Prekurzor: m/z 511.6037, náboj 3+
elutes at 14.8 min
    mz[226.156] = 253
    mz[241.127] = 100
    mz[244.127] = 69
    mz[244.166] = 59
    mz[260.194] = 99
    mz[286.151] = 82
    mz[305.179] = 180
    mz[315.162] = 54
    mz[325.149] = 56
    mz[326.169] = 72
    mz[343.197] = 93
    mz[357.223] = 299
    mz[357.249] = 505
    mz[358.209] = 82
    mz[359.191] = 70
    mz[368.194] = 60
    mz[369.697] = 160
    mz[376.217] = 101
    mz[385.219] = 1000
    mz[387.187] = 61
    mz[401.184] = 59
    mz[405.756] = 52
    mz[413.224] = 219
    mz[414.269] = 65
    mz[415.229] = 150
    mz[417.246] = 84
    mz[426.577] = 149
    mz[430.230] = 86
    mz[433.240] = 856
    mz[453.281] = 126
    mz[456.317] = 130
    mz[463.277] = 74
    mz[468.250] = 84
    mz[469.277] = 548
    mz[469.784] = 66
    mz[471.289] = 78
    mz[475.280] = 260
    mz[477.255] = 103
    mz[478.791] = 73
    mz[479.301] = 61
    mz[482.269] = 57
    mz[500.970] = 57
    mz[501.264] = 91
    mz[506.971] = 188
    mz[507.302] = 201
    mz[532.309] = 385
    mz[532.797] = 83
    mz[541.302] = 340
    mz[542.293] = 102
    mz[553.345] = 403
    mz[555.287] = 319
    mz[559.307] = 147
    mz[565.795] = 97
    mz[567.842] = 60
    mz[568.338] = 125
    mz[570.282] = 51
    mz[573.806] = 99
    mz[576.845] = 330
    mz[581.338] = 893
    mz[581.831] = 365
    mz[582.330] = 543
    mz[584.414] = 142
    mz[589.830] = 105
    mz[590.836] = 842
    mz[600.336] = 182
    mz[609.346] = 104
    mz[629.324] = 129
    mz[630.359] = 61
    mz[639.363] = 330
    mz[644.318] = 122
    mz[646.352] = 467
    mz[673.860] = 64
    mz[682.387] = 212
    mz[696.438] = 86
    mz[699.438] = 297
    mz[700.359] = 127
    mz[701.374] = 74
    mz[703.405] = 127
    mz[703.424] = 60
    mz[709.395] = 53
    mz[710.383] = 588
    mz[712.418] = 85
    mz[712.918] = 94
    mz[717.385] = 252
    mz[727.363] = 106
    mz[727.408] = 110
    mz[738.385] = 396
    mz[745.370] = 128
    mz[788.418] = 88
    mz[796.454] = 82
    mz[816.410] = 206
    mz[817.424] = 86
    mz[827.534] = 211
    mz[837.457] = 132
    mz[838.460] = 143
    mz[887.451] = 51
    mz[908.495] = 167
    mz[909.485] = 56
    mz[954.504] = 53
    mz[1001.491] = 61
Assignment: GESIKETAANVGASAK (0.99)
Modified residues: none
Theoretical neutral mass: 1531.7842 Da
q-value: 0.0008
Protein match: LEA 4 protein (LOC101506718, E7BSD7)
Location: 8-23
Taxon: Cicer arietinum
Peptide ends: one end was not made by the enzyme
Order taken from the database: K5-E6, S14-K16
Identified fragments:
305.18	y3+ +SAK
376.22	y4+ +A
433.24	y5+ +G
532.31	y6+ +V
646.35	y7+ +N
717.39	y8+ +A
359.19	y8++
788.42	y9+ +A
573.81	y12++ +KET
630.36	y13++ +I
673.86	y14++ +S
738.39	y15++ +E
387.19	b4+
644.32	b6+ +KE
745.37	b7+ +T
816.41	b8+ +A
887.45	b9+ +A
1001.49	b10+ +N
358.21	y4-H2O+
415.23	y5-H2O+
629.32	y7-NH3+
315.16	y7-NH3++
700.36	y8-NH3+
727.36	b7-H2O+
570.28	b12-H2O++
244.13	internal-TAA
430.23	internal-KETA

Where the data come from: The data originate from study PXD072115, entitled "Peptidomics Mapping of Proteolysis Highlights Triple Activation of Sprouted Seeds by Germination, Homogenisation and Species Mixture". MS used: timsTOF Pro.